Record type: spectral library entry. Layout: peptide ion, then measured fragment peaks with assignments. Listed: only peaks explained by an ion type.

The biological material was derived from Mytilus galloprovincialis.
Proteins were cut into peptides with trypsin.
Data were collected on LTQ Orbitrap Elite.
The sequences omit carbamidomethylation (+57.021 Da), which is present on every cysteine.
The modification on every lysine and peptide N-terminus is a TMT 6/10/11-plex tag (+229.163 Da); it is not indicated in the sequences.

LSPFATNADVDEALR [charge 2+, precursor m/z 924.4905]
120.0807 6 imm. F
175.1189 35 y1+
217.1337 9 int. PF-CO
230.1702 100 whole tag
245.1281 7 int. PF
271.1767 8 y2-NH3+
315.2592 32 a1+
316.1662 6 int. PFA
343.2543 34 b1+
359.2407 14 y3+
402.2914 11 a2+
430.2863 33 b2+
488.2824 50 y4+
603.3098 6 y5+
646.4137 10 a4+
674.4071 16 b4+
702.3783 40 y6+
745.4441 13 b5+
817.4033 7 y7+
846.4926 5 b6+
1002.4775 7 y9+
1146.5947 9 b9+
1174.5651 8 y11+
1418.6936 24 y13+
1505.7247 18 y14+
P(correct): 0.99